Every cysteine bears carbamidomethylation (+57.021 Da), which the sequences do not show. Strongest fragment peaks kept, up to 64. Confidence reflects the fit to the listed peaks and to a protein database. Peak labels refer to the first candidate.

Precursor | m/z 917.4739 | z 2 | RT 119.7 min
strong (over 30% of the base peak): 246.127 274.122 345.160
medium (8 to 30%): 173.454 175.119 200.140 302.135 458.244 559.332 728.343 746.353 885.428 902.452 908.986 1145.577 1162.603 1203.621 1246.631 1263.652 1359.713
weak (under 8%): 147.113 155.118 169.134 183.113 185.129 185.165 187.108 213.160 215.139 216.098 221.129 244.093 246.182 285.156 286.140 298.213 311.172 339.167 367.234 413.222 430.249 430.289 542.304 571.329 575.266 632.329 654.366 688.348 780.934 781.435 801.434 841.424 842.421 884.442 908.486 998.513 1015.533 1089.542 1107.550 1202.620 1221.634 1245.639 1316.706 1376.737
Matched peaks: y1 at 147.113, y2 at 246.182, b3 at 285.156, b8 at 801.434
Candidate: VANGLFAQYFSFAGDVK 0.25; alternatively none of these 0.75
Measured neutral mass: 1832.933 Da

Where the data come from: Sample species: Fusobacterium nucleatum subsp. nucleatum ATCC 23726. Recorded for this sample: strain: ATCC 23726; material: cells; genome: NZ_CP028109.1. Proteolytic enzyme: trypsin. These are HCD spectra acquired on Orbitrap Fusion.